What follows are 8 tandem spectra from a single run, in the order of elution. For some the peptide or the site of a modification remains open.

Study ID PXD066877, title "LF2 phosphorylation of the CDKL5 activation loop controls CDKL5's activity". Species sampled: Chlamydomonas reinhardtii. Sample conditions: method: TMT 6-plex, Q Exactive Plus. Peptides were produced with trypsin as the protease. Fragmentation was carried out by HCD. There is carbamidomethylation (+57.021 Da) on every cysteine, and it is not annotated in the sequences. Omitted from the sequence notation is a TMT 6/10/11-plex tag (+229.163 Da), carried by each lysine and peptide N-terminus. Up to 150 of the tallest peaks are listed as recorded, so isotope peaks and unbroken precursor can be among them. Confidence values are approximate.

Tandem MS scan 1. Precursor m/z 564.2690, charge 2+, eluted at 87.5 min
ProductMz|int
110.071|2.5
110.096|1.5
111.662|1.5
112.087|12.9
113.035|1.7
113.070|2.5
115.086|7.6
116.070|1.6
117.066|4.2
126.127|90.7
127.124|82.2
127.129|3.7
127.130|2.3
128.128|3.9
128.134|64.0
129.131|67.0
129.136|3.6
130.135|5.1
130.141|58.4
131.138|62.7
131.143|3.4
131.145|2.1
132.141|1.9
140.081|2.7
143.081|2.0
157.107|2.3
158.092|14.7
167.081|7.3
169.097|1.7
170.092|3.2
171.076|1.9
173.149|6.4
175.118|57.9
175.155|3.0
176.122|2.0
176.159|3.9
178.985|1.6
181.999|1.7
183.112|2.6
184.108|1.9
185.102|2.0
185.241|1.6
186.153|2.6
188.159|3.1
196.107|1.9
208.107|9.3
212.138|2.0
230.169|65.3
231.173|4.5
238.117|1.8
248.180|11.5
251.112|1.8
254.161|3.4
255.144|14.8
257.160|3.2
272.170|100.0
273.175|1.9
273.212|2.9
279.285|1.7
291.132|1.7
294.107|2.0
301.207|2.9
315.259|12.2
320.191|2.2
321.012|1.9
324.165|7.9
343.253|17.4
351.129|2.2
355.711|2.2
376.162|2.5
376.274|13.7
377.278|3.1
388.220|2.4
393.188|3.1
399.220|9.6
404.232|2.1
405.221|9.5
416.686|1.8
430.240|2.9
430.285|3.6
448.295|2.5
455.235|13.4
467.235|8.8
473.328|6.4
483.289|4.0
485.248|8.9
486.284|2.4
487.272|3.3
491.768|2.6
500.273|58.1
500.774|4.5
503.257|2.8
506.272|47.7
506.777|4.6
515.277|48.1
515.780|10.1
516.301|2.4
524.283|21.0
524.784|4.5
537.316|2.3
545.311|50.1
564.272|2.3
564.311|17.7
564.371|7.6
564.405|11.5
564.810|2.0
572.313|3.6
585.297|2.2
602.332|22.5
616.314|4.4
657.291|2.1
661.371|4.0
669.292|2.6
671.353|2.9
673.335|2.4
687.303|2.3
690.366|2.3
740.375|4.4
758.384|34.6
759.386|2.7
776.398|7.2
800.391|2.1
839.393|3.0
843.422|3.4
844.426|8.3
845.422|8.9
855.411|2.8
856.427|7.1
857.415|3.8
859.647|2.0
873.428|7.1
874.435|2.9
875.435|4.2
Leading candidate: LSDGSS[Phospho]PR, good, 95%
PTMs: phosphorylation on S6
Error: +1.1 ppm
Ions assigned: y1 = 175.118; y2 = 272.170; b1 = 343.253; b2 = 430.285; b3 = 545.311; b4 = 602.332; y1-H2O = 157.107; y1-NH3 = 158.092; y2-H2O = 254.161; y2-NH3 = 255.144; y5-H3PO4 = 485.248; y7-H3PO4 = 687.303; b5-H2O = 671.353; b6-H3PO4 = 758.384; a1 = 315.259; p-H3PO4++ = 515.277; immonium R-NH3 = 112.087; whole tag = 230.169; tag reporter = 126.127; tag reporter = 127.124; tag reporter = 127.129; tag reporter = 127.130; tag reporter = 128.128; tag reporter = 128.134; tag reporter = 129.131; tag reporter = 129.136; tag reporter = 130.135; tag reporter = 130.141; tag reporter = 131.138; tag reporter = 131.143; tag reporter = 131.145; tag reporter isotope = 132.141; y1 isotope = 176.122; whole tag isotope = 231.173; y2 isotope = 273.175; p-H3PO4++ isotope = 515.780; b6-H3PO4 isotope = 759.386

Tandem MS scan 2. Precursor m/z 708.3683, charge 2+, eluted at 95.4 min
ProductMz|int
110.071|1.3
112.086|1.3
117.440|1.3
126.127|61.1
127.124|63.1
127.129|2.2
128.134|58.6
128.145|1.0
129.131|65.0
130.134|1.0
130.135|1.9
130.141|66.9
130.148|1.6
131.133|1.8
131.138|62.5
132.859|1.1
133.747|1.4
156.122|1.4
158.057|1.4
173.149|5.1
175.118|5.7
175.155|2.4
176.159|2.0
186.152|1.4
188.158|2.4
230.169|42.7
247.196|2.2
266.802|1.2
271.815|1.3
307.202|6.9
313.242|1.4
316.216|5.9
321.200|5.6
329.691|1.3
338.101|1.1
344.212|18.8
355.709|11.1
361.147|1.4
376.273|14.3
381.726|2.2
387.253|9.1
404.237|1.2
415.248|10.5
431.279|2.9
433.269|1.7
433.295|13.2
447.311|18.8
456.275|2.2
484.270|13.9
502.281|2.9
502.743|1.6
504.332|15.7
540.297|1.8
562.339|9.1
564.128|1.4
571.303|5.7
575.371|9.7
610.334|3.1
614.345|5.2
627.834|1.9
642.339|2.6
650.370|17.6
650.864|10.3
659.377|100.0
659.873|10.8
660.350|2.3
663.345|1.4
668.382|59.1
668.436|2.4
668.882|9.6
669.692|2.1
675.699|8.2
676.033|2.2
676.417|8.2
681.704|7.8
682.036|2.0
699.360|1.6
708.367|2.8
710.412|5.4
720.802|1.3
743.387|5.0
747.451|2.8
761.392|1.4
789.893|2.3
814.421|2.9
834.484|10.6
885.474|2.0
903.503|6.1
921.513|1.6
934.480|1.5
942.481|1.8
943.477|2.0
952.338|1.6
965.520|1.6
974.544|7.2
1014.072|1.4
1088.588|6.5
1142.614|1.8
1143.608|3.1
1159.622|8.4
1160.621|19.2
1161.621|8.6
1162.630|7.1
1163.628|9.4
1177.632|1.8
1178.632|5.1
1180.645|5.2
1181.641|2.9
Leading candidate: NAS[Phospho]SATAAGK, good, 90%; or NASS[Phospho]ATAAGK, speculative, 10%
The peaks do not settle the modification site.
PTMs: phosphorylation on S3
Error: -0.2 ppm
Ions assigned for the first candidate: y1 = 376.273; y2 = 433.295; y3 = 504.332; y4 = 575.371; y5 = 676.417; y6 = 747.451; y7 = 834.484; b1 = 344.212; b2 = 415.248; y8-H3PO4 = 903.503; y9-H3PO4 = 974.544; b3-H3PO4 = 484.270; b4-H3PO4 = 571.303; b5-H3PO4 = 642.339; b6-H3PO4 = 743.387; b7-H3PO4 = 814.421; b9-H3PO4 = 942.481; a1 = 316.216; a2 = 387.253; p-H3PO4++ = 659.377; p-H2O++ = 699.360; p++ = 708.367; whole tag = 230.169; tag reporter = 126.127; tag reporter = 127.124; tag reporter = 127.129; tag reporter = 128.134; tag reporter = 129.131; tag reporter = 130.134; tag reporter = 130.135; tag reporter = 130.141; tag reporter = 130.148; tag reporter = 131.133; tag reporter = 131.138; p-H3PO4++ isotope = 659.873; b9-H3PO4 isotope = 943.477

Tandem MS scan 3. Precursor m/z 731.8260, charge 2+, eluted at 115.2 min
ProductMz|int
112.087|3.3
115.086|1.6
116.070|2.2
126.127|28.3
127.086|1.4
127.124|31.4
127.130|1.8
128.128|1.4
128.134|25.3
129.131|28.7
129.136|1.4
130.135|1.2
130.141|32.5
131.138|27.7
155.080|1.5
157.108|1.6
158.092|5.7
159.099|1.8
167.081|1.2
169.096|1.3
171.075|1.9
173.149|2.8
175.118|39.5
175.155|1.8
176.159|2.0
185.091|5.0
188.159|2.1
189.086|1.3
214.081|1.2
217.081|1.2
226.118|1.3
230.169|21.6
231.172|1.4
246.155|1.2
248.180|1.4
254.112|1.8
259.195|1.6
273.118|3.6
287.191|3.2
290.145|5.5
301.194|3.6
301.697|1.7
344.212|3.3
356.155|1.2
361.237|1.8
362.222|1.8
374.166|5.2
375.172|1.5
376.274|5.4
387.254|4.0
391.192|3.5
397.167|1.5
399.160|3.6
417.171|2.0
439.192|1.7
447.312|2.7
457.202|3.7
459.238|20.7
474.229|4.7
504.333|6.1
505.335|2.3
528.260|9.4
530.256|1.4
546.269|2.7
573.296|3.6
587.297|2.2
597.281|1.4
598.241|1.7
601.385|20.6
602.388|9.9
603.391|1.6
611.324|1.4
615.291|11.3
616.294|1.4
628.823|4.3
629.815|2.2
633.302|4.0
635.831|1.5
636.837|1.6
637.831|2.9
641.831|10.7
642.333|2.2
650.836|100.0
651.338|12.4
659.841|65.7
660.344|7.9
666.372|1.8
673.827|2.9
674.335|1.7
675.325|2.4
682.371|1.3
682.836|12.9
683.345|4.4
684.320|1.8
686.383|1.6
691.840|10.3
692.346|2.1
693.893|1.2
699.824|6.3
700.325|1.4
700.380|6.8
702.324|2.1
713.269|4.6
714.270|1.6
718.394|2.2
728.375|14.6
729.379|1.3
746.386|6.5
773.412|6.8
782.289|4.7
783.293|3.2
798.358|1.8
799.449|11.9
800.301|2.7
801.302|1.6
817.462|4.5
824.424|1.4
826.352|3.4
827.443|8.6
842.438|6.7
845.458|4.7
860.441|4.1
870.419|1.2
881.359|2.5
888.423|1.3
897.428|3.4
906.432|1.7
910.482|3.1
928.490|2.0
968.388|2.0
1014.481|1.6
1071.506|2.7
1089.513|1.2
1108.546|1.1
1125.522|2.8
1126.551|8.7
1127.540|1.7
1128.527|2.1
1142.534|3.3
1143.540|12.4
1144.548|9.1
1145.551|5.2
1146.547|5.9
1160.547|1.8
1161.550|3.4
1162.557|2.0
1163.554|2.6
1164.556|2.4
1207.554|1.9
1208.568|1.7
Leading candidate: GGDSS[Phospho]LVM[Oxidation]TDR, fair, 80%; or GGDS[Phospho]SLVM[Oxidation]TDR, speculative, 15%
The peaks do not settle the modification site.
Ions assigned for the first candidate: y1 = 175.118; y2 = 290.145; y3 = 391.192; b1 = 287.191; b2 = 344.212; b3 = 459.238; b4 = 546.269; b5 = 713.269; b6 = 826.352; y1-H2O = 157.108; y1-NH3 = 158.092; y2-NH3 = 273.118; y3-NH3 = 374.166; y4-CH4SO = 474.229; y5-CH4SO = 573.296; y6-CH4SO = 686.383; y8-H3PO4 = 906.432; b4-H2O = 528.260; b5-H3PO4 = 615.291; b6-H3PO4 = 728.375; b7-H3PO4 = 827.443; a1 = 259.195; a6 = 798.358; p-H3PO4++ = 682.836; p-CH4SO++ = 699.824; immonium R-NH3 = 112.087; whole tag = 230.169; tag reporter = 126.127; tag reporter = 127.124; tag reporter = 127.130; tag reporter = 128.128; tag reporter = 128.134; tag reporter = 129.131; tag reporter = 129.136; tag reporter = 130.135; tag reporter = 130.141; tag reporter = 131.138; whole tag isotope = 231.172; y3-NH3 isotope = 375.172; b5-H3PO4 isotope = 616.294; p-CH4SO++ isotope = 700.325; b5 isotope = 714.270; b6-H3PO4 isotope = 729.379

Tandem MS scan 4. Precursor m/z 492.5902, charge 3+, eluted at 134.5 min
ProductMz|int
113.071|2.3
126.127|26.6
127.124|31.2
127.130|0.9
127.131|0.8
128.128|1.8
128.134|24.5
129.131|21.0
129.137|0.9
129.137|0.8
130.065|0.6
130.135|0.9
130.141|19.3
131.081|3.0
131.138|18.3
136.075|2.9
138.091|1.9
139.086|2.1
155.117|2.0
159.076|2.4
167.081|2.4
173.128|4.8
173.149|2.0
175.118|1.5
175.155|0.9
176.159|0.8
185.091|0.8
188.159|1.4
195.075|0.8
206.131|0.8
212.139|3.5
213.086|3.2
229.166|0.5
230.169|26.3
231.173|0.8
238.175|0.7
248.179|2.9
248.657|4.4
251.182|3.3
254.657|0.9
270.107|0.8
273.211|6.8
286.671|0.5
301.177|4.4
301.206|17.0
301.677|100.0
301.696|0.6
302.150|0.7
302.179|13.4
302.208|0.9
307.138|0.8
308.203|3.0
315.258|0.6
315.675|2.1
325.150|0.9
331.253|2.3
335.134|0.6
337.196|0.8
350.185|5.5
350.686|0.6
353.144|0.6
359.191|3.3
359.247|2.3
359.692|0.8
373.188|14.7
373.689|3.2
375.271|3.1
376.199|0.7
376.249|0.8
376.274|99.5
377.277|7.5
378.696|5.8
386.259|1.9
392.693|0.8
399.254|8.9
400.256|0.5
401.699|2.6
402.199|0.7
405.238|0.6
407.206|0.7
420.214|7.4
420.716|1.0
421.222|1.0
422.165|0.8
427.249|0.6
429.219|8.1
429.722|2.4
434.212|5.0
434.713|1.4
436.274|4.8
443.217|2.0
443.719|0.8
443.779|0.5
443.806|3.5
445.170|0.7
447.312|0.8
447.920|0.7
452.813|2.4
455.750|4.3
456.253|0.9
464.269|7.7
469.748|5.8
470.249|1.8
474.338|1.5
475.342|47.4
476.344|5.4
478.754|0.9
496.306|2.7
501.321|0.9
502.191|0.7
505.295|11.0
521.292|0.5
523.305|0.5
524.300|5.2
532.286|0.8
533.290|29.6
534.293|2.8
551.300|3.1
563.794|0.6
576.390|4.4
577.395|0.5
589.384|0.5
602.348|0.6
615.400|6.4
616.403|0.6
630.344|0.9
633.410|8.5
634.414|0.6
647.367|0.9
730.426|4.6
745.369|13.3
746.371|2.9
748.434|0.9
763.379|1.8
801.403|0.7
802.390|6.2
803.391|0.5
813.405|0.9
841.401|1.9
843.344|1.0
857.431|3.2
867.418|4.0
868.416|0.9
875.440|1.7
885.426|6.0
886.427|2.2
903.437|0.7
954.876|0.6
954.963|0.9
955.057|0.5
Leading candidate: AYS[Phospho]PDGTVK, firm, 99%
PTMs: phosphorylation on S3
Error: +0.9 ppm
Ions assigned: y1 = 376.274; y2 = 475.342; y2++ = 238.175; y3 = 576.390; y4 = 633.410; y5 = 748.434; b1 = 301.206; b2 = 464.269; b5 = 843.344; y1-NH3 = 359.247; y4-H2O = 615.400; y4-H2O++ = 308.203; y5-H2O = 730.426; b3-H3PO4 = 533.290; b4-H3PO4 = 630.344; b5-H3PO4 = 745.369; b6-H3PO4 = 802.390; b7-H3PO4 = 903.437; a1 = 273.211; a2 = 436.274; GT-CO internal = 131.081; GT internal = 159.076; PD-CO internal = 185.091; PD internal = 213.086; PDG internal = 270.107; immonium Y = 136.075; whole tag = 230.169; tag reporter = 126.127; tag reporter = 127.124; tag reporter = 127.130; tag reporter = 127.131; tag reporter = 128.128; tag reporter = 128.134; tag reporter = 129.131; tag reporter = 129.137; tag reporter = 129.137; tag reporter = 130.135; tag reporter = 130.141; tag reporter = 131.138; whole tag isotope = 231.173; y1 isotope = 377.277; y2 isotope = 476.344; b3-H3PO4 isotope = 534.293; y3 isotope = 577.395; y4-H2O isotope = 616.403; y4 isotope = 634.414; b5-H3PO4 isotope = 746.371; b6-H3PO4 isotope = 803.391

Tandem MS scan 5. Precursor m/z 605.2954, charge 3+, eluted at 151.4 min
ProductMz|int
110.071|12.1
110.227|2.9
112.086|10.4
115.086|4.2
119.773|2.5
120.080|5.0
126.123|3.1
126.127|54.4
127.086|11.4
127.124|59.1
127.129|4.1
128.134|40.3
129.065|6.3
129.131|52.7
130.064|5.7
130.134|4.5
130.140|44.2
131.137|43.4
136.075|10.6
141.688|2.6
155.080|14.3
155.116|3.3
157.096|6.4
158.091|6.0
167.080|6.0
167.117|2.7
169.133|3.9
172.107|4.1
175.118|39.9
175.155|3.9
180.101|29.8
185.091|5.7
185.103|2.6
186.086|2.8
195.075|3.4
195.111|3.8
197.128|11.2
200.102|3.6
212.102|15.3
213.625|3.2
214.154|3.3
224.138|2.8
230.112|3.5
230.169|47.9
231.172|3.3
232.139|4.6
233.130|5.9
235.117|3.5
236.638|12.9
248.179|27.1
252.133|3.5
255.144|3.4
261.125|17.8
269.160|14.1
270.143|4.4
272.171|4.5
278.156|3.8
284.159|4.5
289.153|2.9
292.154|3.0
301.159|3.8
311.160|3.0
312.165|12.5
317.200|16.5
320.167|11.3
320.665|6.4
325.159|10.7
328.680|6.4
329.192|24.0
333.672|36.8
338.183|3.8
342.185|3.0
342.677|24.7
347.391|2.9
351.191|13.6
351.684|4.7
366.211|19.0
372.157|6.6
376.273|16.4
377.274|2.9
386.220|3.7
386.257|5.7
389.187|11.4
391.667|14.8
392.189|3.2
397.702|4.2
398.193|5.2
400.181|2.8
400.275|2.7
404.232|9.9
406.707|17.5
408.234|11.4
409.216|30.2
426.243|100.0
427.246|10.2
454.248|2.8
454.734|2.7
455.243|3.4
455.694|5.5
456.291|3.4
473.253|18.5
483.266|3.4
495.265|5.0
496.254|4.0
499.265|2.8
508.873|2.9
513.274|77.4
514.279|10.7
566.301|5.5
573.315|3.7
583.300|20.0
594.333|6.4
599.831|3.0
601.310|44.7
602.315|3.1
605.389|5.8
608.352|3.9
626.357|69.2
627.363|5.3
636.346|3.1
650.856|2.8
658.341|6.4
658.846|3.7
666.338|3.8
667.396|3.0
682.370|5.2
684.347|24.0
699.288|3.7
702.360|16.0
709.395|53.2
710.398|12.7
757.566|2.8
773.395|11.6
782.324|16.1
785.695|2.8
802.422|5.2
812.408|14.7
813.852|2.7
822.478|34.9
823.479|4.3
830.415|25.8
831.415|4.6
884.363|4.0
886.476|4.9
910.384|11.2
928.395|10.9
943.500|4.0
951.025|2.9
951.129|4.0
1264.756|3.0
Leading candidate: SSS[Phospho]QTQLM[Oxidation]LSPPGR, good, 95%
PTMs: phosphorylation on S3 and oxidation on M8
Error: -0.0 ppm
Ions assigned: y1 = 175.118; y2 = 232.139; y3 = 329.192; y4 = 426.243; y4++ = 213.625; y5 = 513.274; y6 = 626.357; y7 = 773.395; y8 = 886.476; b1 = 317.200; b2 = 404.232; b4 = 699.288; b6 = 928.395; y1-NH3 = 158.091; y3-NH3 = 312.165; y4-H2O = 408.234; y4-NH3 = 409.216; y5-H2O = 495.265; y5-NH3 = 496.254; y6-H2O = 608.352; y7-CH4SO = 709.395; y8-CH4SO = 822.478; b2-H2O = 386.220; b3-H3PO4 = 473.253; b4-H3PO4 = 601.310; b5-H3PO4 = 702.360; b5-H2O = 782.324; b6-H3PO4 = 830.415; b6-H2O = 910.384; b7-H3PO4 = 943.500; PG-CO internal = 127.086; PG internal = 155.080; SP-CO internal = 157.096; SP-H2O internal = 167.080; PP-CO internal = 167.117; SP internal = 185.091; PP internal = 195.111; QT-H2O internal = 212.102; QT internal = 230.112; LM[Oxidation]-CO internal = 233.130; PPG internal = 252.133; LM[Oxidation] internal = 261.125; immonium R-NH3 = 112.086; whole tag = 230.169; tag reporter = 126.123; tag reporter = 126.127; tag reporter = 127.124; tag reporter = 127.129; tag reporter = 128.134; tag reporter = 129.131; tag reporter = 130.134; tag reporter = 130.140; tag reporter = 131.137; whole tag isotope = 231.172; y4 isotope = 427.246; y5 isotope = 514.279; b4-H3PO4 isotope = 602.315; y6 isotope = 627.363; y7-CH4SO isotope = 710.398; y8-CH4SO isotope = 823.479; b6-H3PO4 isotope = 831.415

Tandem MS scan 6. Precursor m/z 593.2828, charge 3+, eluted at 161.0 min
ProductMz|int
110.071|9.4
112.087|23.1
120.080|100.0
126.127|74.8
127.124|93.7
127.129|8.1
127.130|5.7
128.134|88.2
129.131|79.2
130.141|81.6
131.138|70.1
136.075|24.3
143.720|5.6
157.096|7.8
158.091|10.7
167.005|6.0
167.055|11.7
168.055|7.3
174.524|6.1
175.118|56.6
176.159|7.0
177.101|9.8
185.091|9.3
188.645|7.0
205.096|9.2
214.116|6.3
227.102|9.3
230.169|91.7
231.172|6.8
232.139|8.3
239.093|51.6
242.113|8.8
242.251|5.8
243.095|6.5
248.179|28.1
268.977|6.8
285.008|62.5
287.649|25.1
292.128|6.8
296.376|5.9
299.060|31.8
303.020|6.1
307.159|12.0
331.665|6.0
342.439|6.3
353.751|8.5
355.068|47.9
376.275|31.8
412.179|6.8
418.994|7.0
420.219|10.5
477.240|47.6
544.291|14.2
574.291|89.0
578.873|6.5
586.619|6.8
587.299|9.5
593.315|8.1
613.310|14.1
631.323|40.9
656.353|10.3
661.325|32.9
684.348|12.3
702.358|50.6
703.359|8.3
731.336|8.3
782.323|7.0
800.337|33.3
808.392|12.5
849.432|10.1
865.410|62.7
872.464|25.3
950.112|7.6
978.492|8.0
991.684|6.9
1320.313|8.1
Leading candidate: SGTS[Phospho]SALGFSPGSTGR, speculative, 35%; or SGT[Phospho]SSALGFSPGSTGR, speculative, 35%; or S[Phospho]GTSSALGFSPGSTGR, speculative, 20%
The peaks do not settle the modification site.
Ions assigned for the first candidate: y1 = 175.118; y2 = 232.139; y4 = 420.219; y5 = 477.240; y6 = 574.291; y6++ = 287.649; y7 = 661.325; y8 = 808.392; y9 = 865.410; y10 = 978.492; b6 = 800.337; y1-NH3 = 158.091; b4-H3PO4 = 544.291; b5-H3PO4 = 631.323; b6-H3PO4 = 702.358; b6-H2O = 782.323; b8-H3PO4 = 872.464; SP-CO internal = 157.096; GF-CO internal = 177.101; SP internal = 185.091; GF internal = 205.096; SPG internal = 242.113; GFS internal = 292.128; immonium R-NH3 = 112.087; immonium F = 120.080; whole tag = 230.169; tag reporter = 126.127; tag reporter = 127.124; tag reporter = 127.129; tag reporter = 127.130; tag reporter = 128.134; tag reporter = 129.131; tag reporter = 130.141; tag reporter = 131.138; whole tag isotope = 231.172; b6-H3PO4 isotope = 703.359

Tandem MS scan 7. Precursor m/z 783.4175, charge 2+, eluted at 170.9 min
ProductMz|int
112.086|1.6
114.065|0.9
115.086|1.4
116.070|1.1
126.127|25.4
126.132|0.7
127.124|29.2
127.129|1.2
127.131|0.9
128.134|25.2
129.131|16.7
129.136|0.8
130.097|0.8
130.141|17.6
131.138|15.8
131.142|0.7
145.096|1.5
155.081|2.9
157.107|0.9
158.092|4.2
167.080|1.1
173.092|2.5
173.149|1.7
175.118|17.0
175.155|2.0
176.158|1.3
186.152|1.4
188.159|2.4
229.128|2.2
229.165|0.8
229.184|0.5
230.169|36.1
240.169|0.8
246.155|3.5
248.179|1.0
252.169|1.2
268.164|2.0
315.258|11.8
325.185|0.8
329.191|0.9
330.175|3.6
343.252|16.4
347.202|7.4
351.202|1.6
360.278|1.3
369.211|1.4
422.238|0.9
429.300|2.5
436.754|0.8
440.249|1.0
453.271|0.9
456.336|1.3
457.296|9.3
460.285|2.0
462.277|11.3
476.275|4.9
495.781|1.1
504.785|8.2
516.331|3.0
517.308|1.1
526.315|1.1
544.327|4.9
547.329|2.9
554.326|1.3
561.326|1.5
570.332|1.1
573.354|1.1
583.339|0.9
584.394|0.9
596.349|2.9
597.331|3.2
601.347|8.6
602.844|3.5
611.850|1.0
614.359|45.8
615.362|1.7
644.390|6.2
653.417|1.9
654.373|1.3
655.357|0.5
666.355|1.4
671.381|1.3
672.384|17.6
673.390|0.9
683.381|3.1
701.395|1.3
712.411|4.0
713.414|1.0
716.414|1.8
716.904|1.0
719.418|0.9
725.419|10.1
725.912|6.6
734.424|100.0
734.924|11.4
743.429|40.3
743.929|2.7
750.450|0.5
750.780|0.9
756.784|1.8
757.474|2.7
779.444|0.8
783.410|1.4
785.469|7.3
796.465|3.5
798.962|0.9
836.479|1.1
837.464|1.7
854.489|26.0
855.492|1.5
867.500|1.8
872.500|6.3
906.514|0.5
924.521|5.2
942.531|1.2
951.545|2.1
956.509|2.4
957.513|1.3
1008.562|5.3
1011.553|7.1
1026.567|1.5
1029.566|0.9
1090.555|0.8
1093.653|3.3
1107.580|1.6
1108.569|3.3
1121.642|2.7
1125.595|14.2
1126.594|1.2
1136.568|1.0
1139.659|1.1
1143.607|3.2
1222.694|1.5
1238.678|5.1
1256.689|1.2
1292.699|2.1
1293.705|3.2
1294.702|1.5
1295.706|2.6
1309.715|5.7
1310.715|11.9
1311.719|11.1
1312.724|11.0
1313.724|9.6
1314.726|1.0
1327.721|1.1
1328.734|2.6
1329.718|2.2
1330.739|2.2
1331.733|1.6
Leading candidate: LNSGALS[Phospho]PGITAR, firm, 99%
PTMs: phosphorylation on S7
Error: +1.7 ppm
Ions assigned: y1 = 175.118; y2 = 246.155; y3 = 347.202; y4 = 460.285; y5 = 517.308; y6 = 614.359; b1 = 343.252; b2 = 457.296; b3 = 544.327; b4 = 601.347; b5 = 672.384; b6 = 785.469; y1-H2O = 157.107; y1-NH3 = 158.092; y2-NH3 = 229.128; y3-H2O = 329.191; y3-NH3 = 330.175; y6-H2O = 596.349; y6-NH3 = 597.331; y7-H3PO4 = 683.381; y8-H3PO4 = 796.465; y9-H3PO4 = 867.500; y10-H3PO4 = 924.521; y11-H3PO4 = 1011.553; y12-H3PO4 = 1125.595; b3-H2O = 526.315; b4-H2O = 583.339; b5-H2O = 654.373; b5-NH3 = 655.357; b7-H3PO4 = 854.489; b8-H3PO4 = 951.545; b9-H3PO4 = 1008.562; b10-H3PO4 = 1121.642; b11-H3PO4 = 1222.694; a1 = 315.258; a2 = 429.300; a3 = 516.331; a4 = 573.354; a5 = 644.390; a6 = 757.474; p-H3PO4++ = 734.424; p++ = 783.410; TA-CO internal = 145.096; PG internal = 155.081; TA internal = 173.092; PGI internal = 268.164; PGIT internal = 369.211; PGITA internal = 440.249; immonium R-NH3 = 112.086; whole tag = 230.169; tag reporter = 126.127; tag reporter = 126.132; tag reporter = 127.124; tag reporter = 127.129; tag reporter = 127.131; tag reporter = 128.134; tag reporter = 129.131; tag reporter = 129.136; tag reporter = 130.141; tag reporter = 131.138; tag reporter = 131.142; y6 isotope = 615.362; b5 isotope = 673.390; p-H3PO4++ isotope = 734.924; b7-H3PO4 isotope = 855.492; y12-H3PO4 isotope = 1126.594

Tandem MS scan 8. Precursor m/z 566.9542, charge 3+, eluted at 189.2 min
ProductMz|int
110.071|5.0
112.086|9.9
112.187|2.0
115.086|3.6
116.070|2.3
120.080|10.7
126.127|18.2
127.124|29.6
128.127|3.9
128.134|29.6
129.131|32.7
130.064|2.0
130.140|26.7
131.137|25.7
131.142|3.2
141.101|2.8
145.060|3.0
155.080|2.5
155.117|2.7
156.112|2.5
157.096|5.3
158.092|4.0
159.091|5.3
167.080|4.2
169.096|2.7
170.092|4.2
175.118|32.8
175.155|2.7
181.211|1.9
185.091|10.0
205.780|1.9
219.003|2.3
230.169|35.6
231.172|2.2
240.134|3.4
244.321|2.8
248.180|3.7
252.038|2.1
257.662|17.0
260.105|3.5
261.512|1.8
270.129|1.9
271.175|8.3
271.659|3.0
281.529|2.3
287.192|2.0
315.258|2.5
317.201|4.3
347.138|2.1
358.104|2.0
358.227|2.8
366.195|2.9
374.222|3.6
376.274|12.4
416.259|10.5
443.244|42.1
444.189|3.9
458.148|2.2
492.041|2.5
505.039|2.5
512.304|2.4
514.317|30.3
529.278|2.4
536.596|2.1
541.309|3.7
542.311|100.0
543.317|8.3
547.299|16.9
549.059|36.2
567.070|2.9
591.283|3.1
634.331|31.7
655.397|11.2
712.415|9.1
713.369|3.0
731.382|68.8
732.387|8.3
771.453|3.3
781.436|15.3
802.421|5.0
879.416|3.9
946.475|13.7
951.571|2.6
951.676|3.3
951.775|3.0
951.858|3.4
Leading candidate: SGS[Phospho]VLGSAPSMGALR, firm, 99%
PTMs: phosphorylation on S3
Error: +1.9 ppm
Ions assigned: y1 = 175.118; y4 = 416.259; y5 = 547.299; y6 = 634.331; y7 = 731.382; y7++ = 366.195; y8 = 802.421; y10 = 946.475; b1 = 317.201; b2 = 374.222; y1-NH3 = 158.092; y2-NH3 = 271.175; y7-H2O = 713.369; b3-H3PO4 = 443.244; b4-H3PO4 = 542.311; b5-H3PO4 = 655.397; b6-H3PO4 = 712.415; b7-H2O = 879.416; AP-CO internal = 141.101; GS internal = 145.060; PS-CO internal = 157.096; PS-H2O internal = 167.080; AP internal = 169.096; PS internal = 185.091; MGA internal = 260.105; SMGA internal = 347.138; PSMGA internal = 444.189; immonium R-NH3 = 112.086; whole tag = 230.169; tag reporter = 126.127; tag reporter = 127.124; tag reporter = 128.127; tag reporter = 128.134; tag reporter = 129.131; tag reporter = 130.140; tag reporter = 131.137; tag reporter = 131.142; whole tag isotope = 231.172; b4-H3PO4 isotope = 543.317; y7 isotope = 732.387